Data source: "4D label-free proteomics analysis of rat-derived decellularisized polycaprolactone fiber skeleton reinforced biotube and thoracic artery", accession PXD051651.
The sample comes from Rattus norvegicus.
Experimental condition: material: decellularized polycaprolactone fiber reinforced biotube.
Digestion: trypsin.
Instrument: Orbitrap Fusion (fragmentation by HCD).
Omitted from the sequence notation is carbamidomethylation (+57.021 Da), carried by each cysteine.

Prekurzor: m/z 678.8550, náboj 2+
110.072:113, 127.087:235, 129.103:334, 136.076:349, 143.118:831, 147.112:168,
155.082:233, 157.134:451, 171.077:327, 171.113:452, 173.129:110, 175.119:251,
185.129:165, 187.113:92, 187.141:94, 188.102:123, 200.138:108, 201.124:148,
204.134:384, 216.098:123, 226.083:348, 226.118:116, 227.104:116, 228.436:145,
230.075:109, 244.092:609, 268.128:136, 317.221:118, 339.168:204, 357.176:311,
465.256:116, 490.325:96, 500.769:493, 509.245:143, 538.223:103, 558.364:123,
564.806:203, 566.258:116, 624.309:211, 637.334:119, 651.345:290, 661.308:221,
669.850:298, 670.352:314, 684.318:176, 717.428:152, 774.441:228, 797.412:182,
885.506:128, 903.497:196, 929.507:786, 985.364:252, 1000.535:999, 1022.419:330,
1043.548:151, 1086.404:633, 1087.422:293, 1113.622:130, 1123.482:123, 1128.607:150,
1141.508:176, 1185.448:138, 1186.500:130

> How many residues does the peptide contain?
12 residues in total.

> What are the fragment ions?
129.103,y1-H2O+
147.112,y1+
204.134,y2+
216.098,a2+
226.083,b2-H2O+
244.092,b2+
317.221,y3+
339.168,b3-H2O+
357.176,b3+
500.769,y9++
558.364,y5+
669.850,precursor-H2O++
670.352,precursor-NH3++
684.318,b6+
774.441,y7+
1000.535,y9+
1113.622,y10+

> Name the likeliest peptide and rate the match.
QDLPETDQLLGK [secure, 99%]

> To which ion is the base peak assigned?
The peak at m/z 1000.535 is y9+: the last 9 residues (PETDQLLGK), charge 1+.

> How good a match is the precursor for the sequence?
The calculated m/z is 678.8539, so the error is +1.6 ppm.

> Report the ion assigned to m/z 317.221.
The identity of the m/z 317.221 peak is y3+: the last 3 residues (LGK), charge 1+.